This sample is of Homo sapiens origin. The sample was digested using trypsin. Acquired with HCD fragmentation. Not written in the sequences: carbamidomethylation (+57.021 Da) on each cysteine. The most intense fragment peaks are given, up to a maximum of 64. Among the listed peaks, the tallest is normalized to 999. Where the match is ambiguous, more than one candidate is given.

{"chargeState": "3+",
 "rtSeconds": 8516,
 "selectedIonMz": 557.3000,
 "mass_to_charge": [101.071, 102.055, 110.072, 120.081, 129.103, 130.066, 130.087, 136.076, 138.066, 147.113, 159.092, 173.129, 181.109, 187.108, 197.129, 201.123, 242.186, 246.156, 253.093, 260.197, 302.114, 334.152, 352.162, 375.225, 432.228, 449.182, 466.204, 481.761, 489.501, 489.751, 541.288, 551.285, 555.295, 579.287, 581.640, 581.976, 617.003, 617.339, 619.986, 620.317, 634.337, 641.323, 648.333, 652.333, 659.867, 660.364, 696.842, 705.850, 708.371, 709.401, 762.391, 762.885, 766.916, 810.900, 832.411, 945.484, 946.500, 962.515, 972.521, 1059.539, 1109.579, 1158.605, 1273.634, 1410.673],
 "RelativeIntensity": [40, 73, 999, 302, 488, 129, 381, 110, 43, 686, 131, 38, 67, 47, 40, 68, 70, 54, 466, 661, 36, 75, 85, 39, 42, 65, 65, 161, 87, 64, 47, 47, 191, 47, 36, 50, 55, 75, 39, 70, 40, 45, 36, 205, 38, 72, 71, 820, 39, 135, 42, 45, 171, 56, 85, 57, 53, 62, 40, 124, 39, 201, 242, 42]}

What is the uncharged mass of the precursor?
1668.878 Da, the result of (m/z minus 1.00728) times 3.

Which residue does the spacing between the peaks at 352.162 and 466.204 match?
Taking the difference yields 114.042, in agreement with asparagine (N), residue mass 114.043.

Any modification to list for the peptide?
No, none to report.

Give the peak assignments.
  110.072 immonium H
  705.850 b12²⁺
  147.113 y1
  260.197 y2
  129.103 y1-H2O
  253.093 b2
  130.087 y1-NH3
  120.081 immonium F
  555.295 b10²⁺
  766.916 y13²⁺
  481.761 b9²⁺
  709.401 y12²⁺
  159.092 immonium W
  352.162 b3
  334.152 b3-H2O
  696.842 b12-H2O²⁺
  242.186 y2-H2O
  466.204 b4
  449.182 b4-NH3
  962.515 b9
  945.484 b9-NH3
  579.287 b5
  432.228 b8²⁺
  762.391 b13²⁺
  708.371 y5
  375.225 y3
  1109.579 b10
  659.867 y11²⁺
  648.333 b11²⁺
  302.114 int(WD)

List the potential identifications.
HDVNLGRAVFWDIK
Estimated confidence: confident, 99%
Runners-up: none

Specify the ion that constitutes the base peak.
It is immonium H at m/z 110.072: the immonium ion of histidine.

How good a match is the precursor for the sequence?
We calculate m/z 557.2985, so the error is +2.7 ppm.